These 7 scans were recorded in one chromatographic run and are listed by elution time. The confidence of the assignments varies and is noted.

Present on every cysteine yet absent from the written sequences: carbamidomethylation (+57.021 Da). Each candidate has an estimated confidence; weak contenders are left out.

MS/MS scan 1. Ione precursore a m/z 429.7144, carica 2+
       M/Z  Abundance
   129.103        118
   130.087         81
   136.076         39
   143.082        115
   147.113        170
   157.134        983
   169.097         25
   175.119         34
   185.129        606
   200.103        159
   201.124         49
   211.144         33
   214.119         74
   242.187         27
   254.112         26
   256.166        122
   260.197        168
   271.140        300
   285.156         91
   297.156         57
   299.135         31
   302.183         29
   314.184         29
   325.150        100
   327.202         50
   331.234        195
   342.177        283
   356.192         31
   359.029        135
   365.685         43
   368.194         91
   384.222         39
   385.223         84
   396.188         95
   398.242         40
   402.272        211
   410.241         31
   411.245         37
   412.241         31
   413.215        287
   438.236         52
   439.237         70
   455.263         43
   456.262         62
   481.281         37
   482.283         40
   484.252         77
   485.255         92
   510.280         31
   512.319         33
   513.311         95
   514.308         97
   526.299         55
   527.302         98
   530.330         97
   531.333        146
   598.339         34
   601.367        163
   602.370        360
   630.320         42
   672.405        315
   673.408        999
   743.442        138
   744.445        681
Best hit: AGPEDLEK (85%) or AGPEDELK (5%)
The order of two neighbouring residues is in doubt.
Intensity explained: 5% | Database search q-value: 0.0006 | Neutral mass: 857.414 Da
Interpreted peaks under the best match: 147.11: y1, 365.69: y6^2, 129.10: y1-18, 130.09: y1-17
Probable co-eluting peptide: LAAAQAALK, charge 2, m/z 428.77; its peaks: 185.13: b2, 256.17: b3, 260.20: y2, 327.20: b4, 331.23: y3, 402.27: y4, 455.26: b5, 526.30: b6, 530.33: y5, 601.37: y6, 672.41: y7, 743.44: y8

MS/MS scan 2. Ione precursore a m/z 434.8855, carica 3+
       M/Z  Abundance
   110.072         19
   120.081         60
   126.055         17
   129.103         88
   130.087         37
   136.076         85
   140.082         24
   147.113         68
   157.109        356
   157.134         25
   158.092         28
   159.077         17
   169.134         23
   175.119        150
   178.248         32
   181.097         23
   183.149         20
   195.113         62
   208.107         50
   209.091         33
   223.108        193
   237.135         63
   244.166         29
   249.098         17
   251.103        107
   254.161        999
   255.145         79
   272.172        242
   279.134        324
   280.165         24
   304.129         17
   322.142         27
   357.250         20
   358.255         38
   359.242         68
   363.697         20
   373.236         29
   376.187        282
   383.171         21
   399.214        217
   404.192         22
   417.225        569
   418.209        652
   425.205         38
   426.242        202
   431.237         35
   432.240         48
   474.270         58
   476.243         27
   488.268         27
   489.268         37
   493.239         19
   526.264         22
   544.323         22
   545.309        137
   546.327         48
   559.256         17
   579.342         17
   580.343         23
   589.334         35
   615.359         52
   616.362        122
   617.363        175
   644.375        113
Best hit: QEFTAHLSGGQK (90%)
Intensity explained: 10% | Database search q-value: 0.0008 | Neutral mass: 1301.635 Da
Interpreted peaks: 147.11: y1, 195.11: y4^2, 476.24: y5, 589.33: y6, 363.70: y7^2, 399.21: y8^2, 129.10: y1-18, 130.09: y1-17, 559.26: b5-18, 110.07: imm H, 120.08: imm F

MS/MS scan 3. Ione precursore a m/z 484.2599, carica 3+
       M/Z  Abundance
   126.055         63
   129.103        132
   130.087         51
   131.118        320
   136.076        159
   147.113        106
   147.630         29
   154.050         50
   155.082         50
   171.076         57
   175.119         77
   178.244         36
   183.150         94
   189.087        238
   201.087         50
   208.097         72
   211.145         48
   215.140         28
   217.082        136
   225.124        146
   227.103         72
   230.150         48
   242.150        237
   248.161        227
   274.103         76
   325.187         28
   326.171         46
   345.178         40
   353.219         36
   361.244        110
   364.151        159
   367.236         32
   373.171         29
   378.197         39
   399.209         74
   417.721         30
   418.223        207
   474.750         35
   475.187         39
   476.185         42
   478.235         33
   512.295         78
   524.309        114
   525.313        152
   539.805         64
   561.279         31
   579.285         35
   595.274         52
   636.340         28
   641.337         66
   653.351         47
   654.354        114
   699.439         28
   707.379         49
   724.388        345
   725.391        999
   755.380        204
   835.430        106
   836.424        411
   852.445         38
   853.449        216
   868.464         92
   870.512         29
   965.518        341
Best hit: SEGVIPLNELSHR (99%)
Intensity explained: 23% | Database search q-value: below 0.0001 | Neutral mass: 1449.758 Da
Interpreted peaks: 175.12: y1, 399.21: y3, 512.30: y4, 641.34: y5, 755.38: y6, 378.20: y6^2, 868.46: y7, 965.52: y8, 539.81: y9^2, 217.08: b2, 274.10: b3, 373.17: b4, 474.75: y8-17^2, 189.09: a2, 345.18: a4, 325.19: internal-PLN, 367.24: internal-GVIP

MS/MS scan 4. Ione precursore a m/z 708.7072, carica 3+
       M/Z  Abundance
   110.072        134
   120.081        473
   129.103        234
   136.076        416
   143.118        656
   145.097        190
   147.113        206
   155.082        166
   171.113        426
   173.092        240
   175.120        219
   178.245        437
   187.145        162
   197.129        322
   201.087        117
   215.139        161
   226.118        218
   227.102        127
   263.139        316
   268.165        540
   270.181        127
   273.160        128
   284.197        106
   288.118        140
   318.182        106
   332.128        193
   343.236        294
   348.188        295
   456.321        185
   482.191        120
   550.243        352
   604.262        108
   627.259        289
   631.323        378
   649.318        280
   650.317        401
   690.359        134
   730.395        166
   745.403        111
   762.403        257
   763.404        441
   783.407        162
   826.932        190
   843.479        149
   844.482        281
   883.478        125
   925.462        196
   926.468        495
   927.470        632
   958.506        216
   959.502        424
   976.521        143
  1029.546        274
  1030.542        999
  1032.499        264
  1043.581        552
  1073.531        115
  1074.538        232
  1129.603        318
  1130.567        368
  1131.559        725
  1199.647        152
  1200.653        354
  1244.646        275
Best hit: ATADLYGFNKPLDFDLPVK (90%)
Intensity explained: 21% | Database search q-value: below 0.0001 | Neutral mass: 2123.100 Da
Interpreted peaks: 147.11: y1, 343.24: y3, 456.32: y4, 1043.58: y9, 745.40: y13^2, 826.93: y14^2, 883.48: y15^2, 976.52: y17^2, 173.09: b2, 129.10: y1-18, 155.08: b2-18, 226.12: b3-18, 145.10: a2, 120.08: imm F, 136.08: imm Y

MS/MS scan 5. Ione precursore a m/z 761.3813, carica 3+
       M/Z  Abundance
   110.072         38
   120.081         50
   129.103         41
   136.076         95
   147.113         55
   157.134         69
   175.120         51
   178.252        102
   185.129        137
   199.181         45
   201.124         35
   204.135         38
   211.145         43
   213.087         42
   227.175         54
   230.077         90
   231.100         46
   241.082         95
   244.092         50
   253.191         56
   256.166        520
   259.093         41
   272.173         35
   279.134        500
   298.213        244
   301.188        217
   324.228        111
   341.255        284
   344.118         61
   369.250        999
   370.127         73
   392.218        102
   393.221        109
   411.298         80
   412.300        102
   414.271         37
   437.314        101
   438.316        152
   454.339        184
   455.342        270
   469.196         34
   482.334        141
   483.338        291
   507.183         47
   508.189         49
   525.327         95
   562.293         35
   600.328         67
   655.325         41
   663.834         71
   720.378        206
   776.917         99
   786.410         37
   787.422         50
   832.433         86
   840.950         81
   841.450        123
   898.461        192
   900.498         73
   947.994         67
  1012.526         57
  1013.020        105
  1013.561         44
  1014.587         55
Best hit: EEEVDQILQQMGVEEPRPR (90%)
Intensity explained: 21% | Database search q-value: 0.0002 | Neutral mass: 2281.122 Da
Interpreted peaks: 175.12: y1, 272.17: y2, 525.33: y4, 663.83: y11^2, 720.38: y12^2, 776.92: y13^2, 840.95: y14^2, 898.46: y15^2, 947.99: y16^2, 1012.53: y17^2, 259.09: b2, 655.33: y11-17^2, 832.43: y14-17^2, 241.08: b2-18, 370.13: b3-18, 469.20: b4-18, 231.10: a2, 841.45: y14^2 13C, 1013.02: y17^2 13C
Probable co-eluting peptide: DNNYILWGELPGK, charge 2, m/z 759.88; its peaks: 147.11: y1, 204.14: y2, 230.08: b2, 301.19: y3, 344.12: b3, 414.27: y4, 507.18: b4

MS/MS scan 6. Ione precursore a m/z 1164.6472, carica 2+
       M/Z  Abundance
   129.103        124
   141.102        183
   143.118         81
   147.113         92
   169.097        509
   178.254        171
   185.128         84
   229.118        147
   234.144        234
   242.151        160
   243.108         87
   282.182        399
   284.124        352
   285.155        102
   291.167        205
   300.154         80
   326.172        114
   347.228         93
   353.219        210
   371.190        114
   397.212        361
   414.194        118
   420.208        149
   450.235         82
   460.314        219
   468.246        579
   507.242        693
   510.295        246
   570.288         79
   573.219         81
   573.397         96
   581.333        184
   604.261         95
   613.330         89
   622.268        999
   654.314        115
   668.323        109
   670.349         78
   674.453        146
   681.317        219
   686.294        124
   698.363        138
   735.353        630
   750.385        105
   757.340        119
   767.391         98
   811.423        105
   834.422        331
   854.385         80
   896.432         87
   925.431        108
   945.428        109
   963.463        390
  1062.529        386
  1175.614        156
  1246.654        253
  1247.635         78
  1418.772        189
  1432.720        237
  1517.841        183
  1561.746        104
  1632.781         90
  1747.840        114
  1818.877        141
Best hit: LQGDLGNIVTEENGTITILISK (90%)
Intensity explained: 15% | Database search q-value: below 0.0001 | Neutral mass: 2327.280 Da
Interpreted peaks: 147.11: y1, 234.14: y2, 347.23: y3, 460.31: y4, 573.40: y5, 1418.77: y13, 1517.84: y14, 242.15: b2, 414.19: b4, 811.42: b8, 129.10: y1-18, 681.32: b7-17
Probable co-eluting peptide: IDPALADAEGEAIVEVLDSEGSK, charge 2, m/z 1164.58; its peaks: 229.12: b2, 291.17: y3, 326.17: b3, 420.21: y4, 507.24: y5, 510.30: b5, 622.27: y6, 735.35: y7, 767.39: b8, 834.42: y8, 896.43: b9, 963.46: y9, 1062.53: y10, 1175.61: y11, 1246.65: y12, 1432.72: y14

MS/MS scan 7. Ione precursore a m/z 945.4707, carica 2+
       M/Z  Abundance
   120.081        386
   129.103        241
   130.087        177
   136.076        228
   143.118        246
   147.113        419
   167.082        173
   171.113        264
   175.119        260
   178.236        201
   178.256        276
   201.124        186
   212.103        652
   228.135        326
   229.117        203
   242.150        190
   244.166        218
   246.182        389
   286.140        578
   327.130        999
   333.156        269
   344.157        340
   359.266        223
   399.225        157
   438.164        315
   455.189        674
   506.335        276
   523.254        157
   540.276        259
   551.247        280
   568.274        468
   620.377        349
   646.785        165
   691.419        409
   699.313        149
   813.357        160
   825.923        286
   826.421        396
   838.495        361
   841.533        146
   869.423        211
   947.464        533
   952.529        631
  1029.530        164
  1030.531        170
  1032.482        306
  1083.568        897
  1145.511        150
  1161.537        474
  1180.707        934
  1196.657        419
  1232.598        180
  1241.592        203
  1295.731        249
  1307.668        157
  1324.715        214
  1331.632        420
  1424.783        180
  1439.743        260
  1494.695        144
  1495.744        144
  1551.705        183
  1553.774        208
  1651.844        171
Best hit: AVDLLM(ox)AMANDLGVDTPK (50%) or AVDLLMAM(ox)ANDLGVDTPK (35%)
The doubt is over which residue is modified.
Neutral mass: 1888.927 Da
Interpreted peaks under the best match: 147.11: y1, 244.17: y2, 1029.53: y10, 171.11: b2, 286.14: b3, 399.23: b4, 1161.54: b11, 1331.63: b13, 129.10: y1-18, 130.09: y1-17, 143.12: a2, 1030.53: y10 13C

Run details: The material is from Moorella thermoacetica ATCC 39073. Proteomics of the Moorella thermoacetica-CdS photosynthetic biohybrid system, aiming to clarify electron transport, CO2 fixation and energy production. Sample conditions: strain: ATCC 39073. For digestion, trypsin was used. Instrument and fragmentation method: Orbitrap Fusion Lumos, HCD.